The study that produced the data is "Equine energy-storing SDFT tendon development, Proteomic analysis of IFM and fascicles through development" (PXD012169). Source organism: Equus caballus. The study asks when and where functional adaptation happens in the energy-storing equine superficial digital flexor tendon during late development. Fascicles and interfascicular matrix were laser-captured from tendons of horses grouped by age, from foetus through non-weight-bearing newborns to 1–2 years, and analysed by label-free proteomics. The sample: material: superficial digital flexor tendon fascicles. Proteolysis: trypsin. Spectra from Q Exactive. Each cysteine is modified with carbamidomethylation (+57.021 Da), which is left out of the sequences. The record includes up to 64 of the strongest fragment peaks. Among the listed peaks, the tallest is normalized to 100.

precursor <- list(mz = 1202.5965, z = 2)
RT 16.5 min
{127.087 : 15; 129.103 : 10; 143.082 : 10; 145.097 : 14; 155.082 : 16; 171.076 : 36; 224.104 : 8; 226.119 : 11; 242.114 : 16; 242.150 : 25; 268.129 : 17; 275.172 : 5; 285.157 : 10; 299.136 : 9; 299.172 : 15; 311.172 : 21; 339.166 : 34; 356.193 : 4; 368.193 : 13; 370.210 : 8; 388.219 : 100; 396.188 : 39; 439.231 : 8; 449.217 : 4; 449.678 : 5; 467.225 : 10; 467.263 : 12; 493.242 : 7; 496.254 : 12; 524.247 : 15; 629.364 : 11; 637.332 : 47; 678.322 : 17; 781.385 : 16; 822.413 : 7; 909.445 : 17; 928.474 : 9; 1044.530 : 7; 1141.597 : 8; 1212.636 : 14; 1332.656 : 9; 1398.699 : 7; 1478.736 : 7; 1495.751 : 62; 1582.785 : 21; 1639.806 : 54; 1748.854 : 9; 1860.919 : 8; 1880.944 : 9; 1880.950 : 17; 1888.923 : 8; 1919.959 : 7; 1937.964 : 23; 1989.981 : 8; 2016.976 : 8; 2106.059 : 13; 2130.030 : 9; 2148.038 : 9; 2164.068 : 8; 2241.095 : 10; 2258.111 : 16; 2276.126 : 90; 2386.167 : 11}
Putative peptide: GAP[Oxidation]GPAGP[Oxidation]KGSPGEAGRP[Oxidation]GEAGLP[Oxidation]GAK [leaning, 75%]
Fragment matches:
mz,ion
388.219,y4
2276.126,y25
1495.751,y16
1639.806,y18
396.188,b5
171.076,int P[Oxidation]G
339.166,int AP[Oxidation]GP
242.150,int P[Oxidation]K
1937.964,y21
1582.785,y17
909.445,b11
268.129,int P[Oxidation]GP
242.114,b3
155.082,int GP
299.172,int GP[Oxidation]K
127.087,int GP-CO
524.247,b7
1212.636,y13
2106.059,y23
368.193,a5
467.263,int PAGP[Oxidation]K
496.254,a7
629.364,y7
226.119,int GPA
467.225,b6
143.082,int P[Oxidation]G-CO
129.103,y1-H2O
1880.944,y20
299.136,b4
928.474,y10
2130.030,b24
439.231,a6
224.104,b3-H2O
370.210,y4-H2O
2016.976,b23
1141.597,y12
1398.699,y15
1919.959,y21-H2O
1044.530,y23-H2O++
822.413,b10
1478.736,y16-NH3
275.172,y3
449.217,b6-H2O
356.193,int GP[Oxidation]KG